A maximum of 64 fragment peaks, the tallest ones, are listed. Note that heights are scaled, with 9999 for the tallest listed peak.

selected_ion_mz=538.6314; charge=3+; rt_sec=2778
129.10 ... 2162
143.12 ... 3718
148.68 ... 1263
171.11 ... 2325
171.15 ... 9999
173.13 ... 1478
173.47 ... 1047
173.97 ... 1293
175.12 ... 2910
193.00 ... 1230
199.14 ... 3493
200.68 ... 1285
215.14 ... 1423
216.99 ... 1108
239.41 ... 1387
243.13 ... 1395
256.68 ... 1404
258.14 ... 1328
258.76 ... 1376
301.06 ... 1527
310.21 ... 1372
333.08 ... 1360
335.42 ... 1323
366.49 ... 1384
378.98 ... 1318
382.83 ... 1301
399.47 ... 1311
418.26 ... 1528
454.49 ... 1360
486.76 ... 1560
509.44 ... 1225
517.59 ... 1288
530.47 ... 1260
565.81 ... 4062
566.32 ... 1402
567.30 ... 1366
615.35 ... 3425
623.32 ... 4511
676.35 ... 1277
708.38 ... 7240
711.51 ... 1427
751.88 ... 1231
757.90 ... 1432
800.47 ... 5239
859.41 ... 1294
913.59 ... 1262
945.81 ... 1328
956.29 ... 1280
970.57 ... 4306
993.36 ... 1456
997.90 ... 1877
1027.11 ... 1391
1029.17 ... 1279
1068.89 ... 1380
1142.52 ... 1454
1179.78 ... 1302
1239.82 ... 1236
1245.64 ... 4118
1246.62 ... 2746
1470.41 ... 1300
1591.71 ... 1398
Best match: VVAVDC[Carbamidomethyl]GIK[Carbamidomethyl]NNVIR (90%)
Modifications: carbamidomethylation on C6 and carbamidomethylation on K9; Precursor mass error: +0.3 ppm; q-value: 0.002; Organism: Mus musculus; Measured neutral mass: 1612.872 Da
Marked peaks: 143.12 internal VA-CO, 171.11 internal VA, 171.15 a(2), 175.12 y(1), 199.14 b(2), 333.08 internal DC[Carbamidomethyl]G, 565.81 y(9)^2, 615.35 y(5), 623.32 y(10)^2, 708.38 y(12)^2, 757.90 y(13)^2, 800.47 y(6), 970.57 y(8), 1245.64 y(10)

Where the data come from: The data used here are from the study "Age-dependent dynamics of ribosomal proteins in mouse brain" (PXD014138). The sample was taken from Mus musculus. Recorded for this sample: strain: CD-1 IGS. Digestion: trypsin. Spectra were acquired on Orbitrap Fusion.